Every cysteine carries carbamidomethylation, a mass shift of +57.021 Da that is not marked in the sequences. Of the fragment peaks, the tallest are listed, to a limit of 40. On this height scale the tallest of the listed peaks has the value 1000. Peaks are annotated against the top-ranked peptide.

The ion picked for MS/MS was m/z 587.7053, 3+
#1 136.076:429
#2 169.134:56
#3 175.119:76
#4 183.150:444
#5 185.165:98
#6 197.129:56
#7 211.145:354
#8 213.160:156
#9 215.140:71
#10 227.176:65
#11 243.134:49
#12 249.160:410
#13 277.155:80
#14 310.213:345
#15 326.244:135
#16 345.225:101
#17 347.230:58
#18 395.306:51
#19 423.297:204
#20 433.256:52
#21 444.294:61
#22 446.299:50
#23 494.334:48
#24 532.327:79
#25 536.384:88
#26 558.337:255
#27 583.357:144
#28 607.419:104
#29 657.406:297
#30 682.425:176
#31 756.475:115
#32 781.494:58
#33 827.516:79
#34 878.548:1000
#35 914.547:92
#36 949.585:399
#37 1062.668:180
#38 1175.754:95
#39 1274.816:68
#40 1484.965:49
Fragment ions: y3 +SLK (347.230), y4 +V (446.299), y5 +H (583.357), y6 +V (682.425), y7 +V (781.494), y8 +P (878.548), y9 +A (949.585), y10 +L (1062.668), y11 +L (1175.754), y12 +V (1274.816), y14 +PI (1484.965), b2 +YL (277.155), y4-NH3^2+ (215.140), a2 (249.160), internal PV-CO (169.134), internal LP-CO (183.150), internal IV-CO (185.165), internal PV (197.129), internal LP (211.145), internal IV (213.160), internal LL (227.176), internal PIV (310.213), internal IVL (326.244), internal LPIV (423.297), internal PVVH (433.256), internal PVVHV (532.327), internal PIVLL (536.384), internal PIVLLA (607.419), imm. Y (136.076)
Suggested sequence: YLPIVLLAPVVHVSLK
P(correct): 0.99
Mass error: -1.3 ppm
Backbone bonds with an ion: 11 of 15
Protein match: histidine kinase (SMACR_00616, A0A8S8ZHC5)
Order not fixed by the main ion series: Y1-L2, P3-I4, S14-K16

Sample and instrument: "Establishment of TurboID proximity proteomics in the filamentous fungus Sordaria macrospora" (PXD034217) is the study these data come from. The sample derives from Sordaria macrospora. Sample conditions: material: mycelium; medium: Sordaria Westergaard's medium with 50 nM biotin and 40 mg/L arginine; time: 4 days growth; treatment: biotin boost 10 µM, 30 min; extract: biotin affinity purification (Strep-Tactin). The protease here was trypsin. Instrument = Q Exactive HF. The peak lists were processed by MaxQuant, which moves fragments of known charge to their 1+ m/z.